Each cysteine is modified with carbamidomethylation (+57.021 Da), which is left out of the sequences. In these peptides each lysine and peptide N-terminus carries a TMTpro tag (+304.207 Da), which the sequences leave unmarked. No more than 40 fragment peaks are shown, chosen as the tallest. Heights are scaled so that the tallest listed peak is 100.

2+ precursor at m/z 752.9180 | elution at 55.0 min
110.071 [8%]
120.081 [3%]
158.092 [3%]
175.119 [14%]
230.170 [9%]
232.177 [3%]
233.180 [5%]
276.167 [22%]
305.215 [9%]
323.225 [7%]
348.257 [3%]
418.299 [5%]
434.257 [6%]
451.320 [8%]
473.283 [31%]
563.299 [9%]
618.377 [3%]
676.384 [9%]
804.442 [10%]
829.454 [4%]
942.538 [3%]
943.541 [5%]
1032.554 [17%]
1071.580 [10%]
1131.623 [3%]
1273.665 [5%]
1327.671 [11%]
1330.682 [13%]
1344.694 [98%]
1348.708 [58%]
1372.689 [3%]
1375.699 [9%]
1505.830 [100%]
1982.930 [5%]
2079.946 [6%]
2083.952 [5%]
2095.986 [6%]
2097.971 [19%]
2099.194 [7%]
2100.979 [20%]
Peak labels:
mz,ion
175.119,y1
473.283,y4
829.454,y7
942.538,y8
1071.580,y9
434.257,b1
563.299,b2
676.384,b3
804.442,b4
1032.554,b6
1131.623,b7
158.092,y1-17
305.215,intact tag
Candidate: EEIQLDVQAR
Confidence: 0.99
Next best: n/a
Modified residues: only the fixed ones | Elemental formula: C58[13C]7H110N16[15N]2O22 | Monoisotopic mass: 1503.8218 Da | Precursor mass error: -0.2 ppm | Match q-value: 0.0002

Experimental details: The sample comes from Rattus norvegicus. Enzyme: trypsin. Acquisition was done on Q Exactive HF.